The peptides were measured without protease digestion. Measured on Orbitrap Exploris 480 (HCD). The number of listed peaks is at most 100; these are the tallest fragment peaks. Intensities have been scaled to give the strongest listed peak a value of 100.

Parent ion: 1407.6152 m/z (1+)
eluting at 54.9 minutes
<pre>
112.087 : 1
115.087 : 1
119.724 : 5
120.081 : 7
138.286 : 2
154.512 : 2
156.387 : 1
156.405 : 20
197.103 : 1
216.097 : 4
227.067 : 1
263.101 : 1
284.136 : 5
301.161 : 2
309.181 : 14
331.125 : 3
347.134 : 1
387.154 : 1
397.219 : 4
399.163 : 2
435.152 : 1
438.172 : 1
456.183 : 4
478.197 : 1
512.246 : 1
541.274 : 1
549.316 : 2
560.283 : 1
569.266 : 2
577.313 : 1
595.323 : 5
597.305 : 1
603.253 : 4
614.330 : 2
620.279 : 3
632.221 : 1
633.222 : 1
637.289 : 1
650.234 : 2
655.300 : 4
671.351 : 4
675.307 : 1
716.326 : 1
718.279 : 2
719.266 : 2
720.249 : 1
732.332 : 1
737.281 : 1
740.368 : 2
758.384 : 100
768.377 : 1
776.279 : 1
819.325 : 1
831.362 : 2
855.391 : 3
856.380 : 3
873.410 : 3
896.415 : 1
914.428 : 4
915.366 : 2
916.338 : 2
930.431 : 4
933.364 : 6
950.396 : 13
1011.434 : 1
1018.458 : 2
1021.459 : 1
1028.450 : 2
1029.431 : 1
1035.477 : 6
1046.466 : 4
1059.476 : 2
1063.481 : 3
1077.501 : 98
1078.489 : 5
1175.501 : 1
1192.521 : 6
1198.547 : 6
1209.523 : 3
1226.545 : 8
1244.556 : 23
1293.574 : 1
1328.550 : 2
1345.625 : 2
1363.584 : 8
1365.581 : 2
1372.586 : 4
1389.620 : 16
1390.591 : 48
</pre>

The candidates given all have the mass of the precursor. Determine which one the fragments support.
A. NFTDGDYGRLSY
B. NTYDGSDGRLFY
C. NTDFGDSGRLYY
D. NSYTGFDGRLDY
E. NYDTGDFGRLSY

NTDFGDSGRLYY, listed as C. The matched b and y ions number 8 for A, 5 for B, 15 for C, 2 for D and 4 for E.

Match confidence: confident
Identified fragments: 758.384 y(6) | 1077.501 y(9) | 1390.591 parent-NH3 | 950.396 b(9) | 1226.545 b(11) | 120.081 imm(F) | 933.364 b(9)-NH3 | 1198.547 a(11) | 1192.521 y(10) | 930.431 y(8) | 216.097 b(2) | 671.351 y(5) | 331.125 b(3) | 855.391 y(7)-H2O | 1209.523 b(11)-NH3 | 873.410 y(7) | 856.380 y(7)-NH3 | 1063.481 b(10) | 301.161 int. SGR | 740.368 y(6)-H2O | 719.266 b(7)-H2O | 614.330 y(4) | 1175.501 y(10)-NH3 | 435.152 int. DFGD | 1293.574 y(11) | 776.279 b(8)-H2O | 263.101 int. DF | 720.249 b(7)-NH3 | 112.087 imm(R-NH3) | 737.281 b(7) | 478.197 b(4)